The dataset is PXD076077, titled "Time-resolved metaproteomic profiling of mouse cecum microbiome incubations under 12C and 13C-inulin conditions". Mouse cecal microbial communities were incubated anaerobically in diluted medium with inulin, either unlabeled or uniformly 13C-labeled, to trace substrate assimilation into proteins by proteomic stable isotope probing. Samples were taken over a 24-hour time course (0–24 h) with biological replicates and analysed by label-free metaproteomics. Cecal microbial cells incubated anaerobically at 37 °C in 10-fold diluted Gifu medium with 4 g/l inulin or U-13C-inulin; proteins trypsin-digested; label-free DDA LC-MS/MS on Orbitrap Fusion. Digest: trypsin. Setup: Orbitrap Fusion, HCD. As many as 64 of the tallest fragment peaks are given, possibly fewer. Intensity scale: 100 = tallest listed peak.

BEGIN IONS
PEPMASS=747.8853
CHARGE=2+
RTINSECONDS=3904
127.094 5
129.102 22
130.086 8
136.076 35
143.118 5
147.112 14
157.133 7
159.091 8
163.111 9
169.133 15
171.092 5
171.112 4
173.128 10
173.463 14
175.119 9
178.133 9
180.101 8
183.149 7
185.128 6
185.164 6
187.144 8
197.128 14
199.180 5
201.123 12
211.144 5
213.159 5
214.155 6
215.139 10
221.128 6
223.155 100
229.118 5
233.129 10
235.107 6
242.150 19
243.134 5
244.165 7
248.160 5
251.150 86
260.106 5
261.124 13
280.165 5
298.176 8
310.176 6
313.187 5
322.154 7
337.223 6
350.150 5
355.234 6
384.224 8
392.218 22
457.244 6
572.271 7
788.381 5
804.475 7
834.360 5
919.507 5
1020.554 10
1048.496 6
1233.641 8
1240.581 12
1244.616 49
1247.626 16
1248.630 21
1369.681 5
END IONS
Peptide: HLPVTIFDDFYK (confidence 99%)
Mods: none; Elemental formula: C73H103N15O19; Monoisotopic mass: 1493.7555 Da; Intensity explained: 56%; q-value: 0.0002; Precursor neutral mass: 1493.756 Da; Order not fixed by the main ion series: H1-L2, P3-V4, T5-I6, F7-D8
Fragment matches: y1-H2O 129.102, y1-NH3 130.086, Imm-Y 136.076, y1 147.112, PV-CO internal 169.133, VT-CO internal 173.128, LP-CO internal 183.149, TI-CO internal 187.144, PV internal 197.128, VT internal 201.123, LP internal 211.144, TI internal 215.139, a2 223.155, b2 251.150, PVT-H2O internal 280.165, PVT internal 298.176, y2 310.176, y3 457.244, y4 572.271, y6 834.360, y8 1048.496, y10 1244.616